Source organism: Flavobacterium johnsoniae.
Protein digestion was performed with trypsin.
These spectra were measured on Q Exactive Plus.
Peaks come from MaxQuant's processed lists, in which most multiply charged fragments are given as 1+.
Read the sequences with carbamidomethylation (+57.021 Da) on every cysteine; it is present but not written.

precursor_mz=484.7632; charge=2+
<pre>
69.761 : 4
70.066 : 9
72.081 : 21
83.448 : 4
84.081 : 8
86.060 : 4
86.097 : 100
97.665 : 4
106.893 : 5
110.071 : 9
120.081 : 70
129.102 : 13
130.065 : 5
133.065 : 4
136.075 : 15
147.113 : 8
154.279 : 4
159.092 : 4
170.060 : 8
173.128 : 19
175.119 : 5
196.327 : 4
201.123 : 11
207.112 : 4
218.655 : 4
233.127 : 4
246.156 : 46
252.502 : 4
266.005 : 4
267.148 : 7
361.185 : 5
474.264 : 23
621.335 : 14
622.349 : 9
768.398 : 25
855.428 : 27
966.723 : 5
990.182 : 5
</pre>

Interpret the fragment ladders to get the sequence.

The precursor sits at m/z 484.7632 with charge 2+, so the neutral mass is 967.512 Da.

We read the y series from the C-terminus, starting from water plus a proton (19.018):
y1 175.119: +156.101 = R
y2 246.156: +71.037 = A
y3 361.185: +115.029 = D
y4 474.264: +113.079 = L/I
y5 621.335: +147.071 = F
y6 768.398: +147.063 = F
y7 855.428: +87.030 = S
What is left from the last y ion to MH+: 113.09 = L/I

The match is the peptide LSFFLDAR. Its calculated mass is 967.513 Da. The mass differences alone cannot distinguish L from I.

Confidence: 99%
Peak labels: {"86.097": "immonium L/I", "120.081": "immonium F", "173.128": "a(2)", "175.119": "y(1)", "201.123": "b(2)", "246.156": "y(2)", "361.185": "y(3)", "474.264": "y(4)", "621.335": "y(5)", "768.398": "y(6)", "855.428": "y(7)"}